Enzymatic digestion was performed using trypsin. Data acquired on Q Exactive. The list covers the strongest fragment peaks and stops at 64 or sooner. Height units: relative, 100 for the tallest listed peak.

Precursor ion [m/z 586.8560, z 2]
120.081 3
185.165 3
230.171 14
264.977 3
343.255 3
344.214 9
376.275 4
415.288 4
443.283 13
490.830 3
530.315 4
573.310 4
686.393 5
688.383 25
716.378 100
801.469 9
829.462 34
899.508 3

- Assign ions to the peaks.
  344.21	b1
443.28	b2
530.32	b3
716.38	b5
829.46	b6
415.29	a2
688.38	a5
801.47	a6
230.17	cleaved tag

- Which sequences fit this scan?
  [TMT6plex]-NVSGELVLL
Confidence: 0.98

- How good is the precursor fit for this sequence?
  Compared with the calculated m/z (586.8580), the error amounts to -3.5 ppm.